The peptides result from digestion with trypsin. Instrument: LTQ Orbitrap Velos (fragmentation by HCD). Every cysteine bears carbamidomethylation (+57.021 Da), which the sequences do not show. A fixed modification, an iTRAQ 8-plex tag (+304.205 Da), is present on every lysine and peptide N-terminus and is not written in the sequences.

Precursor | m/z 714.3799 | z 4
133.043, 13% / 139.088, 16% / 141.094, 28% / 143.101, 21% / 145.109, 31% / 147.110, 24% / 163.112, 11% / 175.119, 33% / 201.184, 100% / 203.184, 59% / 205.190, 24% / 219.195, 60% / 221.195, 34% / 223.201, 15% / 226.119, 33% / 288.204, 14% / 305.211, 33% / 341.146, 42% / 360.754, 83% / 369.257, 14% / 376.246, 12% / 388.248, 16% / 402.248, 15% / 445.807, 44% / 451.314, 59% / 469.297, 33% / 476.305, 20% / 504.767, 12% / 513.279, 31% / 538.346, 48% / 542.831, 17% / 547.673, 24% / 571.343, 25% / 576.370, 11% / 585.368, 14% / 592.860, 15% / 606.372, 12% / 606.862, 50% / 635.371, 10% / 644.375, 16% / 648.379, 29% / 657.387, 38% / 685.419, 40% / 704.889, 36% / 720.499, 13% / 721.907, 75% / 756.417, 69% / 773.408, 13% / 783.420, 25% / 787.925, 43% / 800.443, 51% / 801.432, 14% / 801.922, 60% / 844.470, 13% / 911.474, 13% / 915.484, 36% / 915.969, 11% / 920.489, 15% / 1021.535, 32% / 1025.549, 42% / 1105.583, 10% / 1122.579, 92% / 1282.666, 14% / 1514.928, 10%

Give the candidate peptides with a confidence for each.
AKEFGATECINPQDFSK, probability 0.99

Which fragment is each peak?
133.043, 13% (immonium C(cam)) / 139.088, 16% (unknown) / 141.094, 28% (unknown) / 143.101, 21% (unknown) / 145.109, 31% (unknown) / 147.110, 24% (unknown) / 163.112, 11% (unknown) / 175.119, 33% (unknown) / 201.184, 100% (unknown) / 203.184, 59% (unknown) / 205.190, 24% (unknown) / 219.195, 60% (unknown) / 221.195, 34% (unknown) / 223.201, 15% (unknown) / 226.119, 33% (internal-PQ) / 288.204, 14% (unknown) / 305.211, 33% (intact tag) / 341.146, 42% (internal-PQD) / 360.754, 83% (unknown) / 369.257, 14% (unknown) / 376.246, 12% (b1) / 388.248, 16% (unknown) / 402.248, 15% (unknown) / 445.807, 44% (unknown) / 451.314, 59% (y1) / 469.297, 33% (b3++) / 476.305, 20% (unknown) / 504.767, 12% (y6-NH3++) / 513.279, 31% (y6++) / 538.346, 48% (y2) / 542.831, 17% (b4++) / 547.673, 24% (unknown) / 571.343, 25% (b5++) / 576.370, 11% (unknown) / 585.368, 14% (unknown) / 592.860, 15% (unknown) / 606.372, 12% (unknown) / 606.862, 50% (b6++) / 635.371, 10% (unknown) / 644.375, 16% (unknown) / 648.379, 29% (b7-H2O++) / 657.387, 38% (b7++) / 685.419, 40% (y3) / 704.889, 36% (unknown) / 720.499, 13% (unknown) / 721.907, 75% (b8++) / 756.417, 69% (unknown) / 773.408, 13% (unknown) / 783.420, 25% (y4-NH3) / 787.925, 43% (unknown) / 800.443, 51% (y4) / 801.432, 14% (unknown) / 801.922, 60% (b9++) / 844.470, 13% (unknown) / 911.474, 13% (y5-NH3) / 915.484, 36% (b11++) / 915.969, 11% (unknown) / 920.489, 15% (unknown) / 1021.535, 32% (unknown) / 1025.549, 42% (y6) / 1105.583, 10% (unknown) / 1122.579, 92% (y7-NH3) / 1282.666, 14% (unknown) / 1514.928, 10% (unknown)

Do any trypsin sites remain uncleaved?
1 skipped, after K2.

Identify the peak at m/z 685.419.
m/z 685.419 is labelled y3, which refers to the last 3 residues (FSK), charge 1+.

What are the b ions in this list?
b1, b3, b4, b5, b6, b7, b8, b9 and b11.

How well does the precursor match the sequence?
Calc. m/z 714.3848, error -6.8 ppm.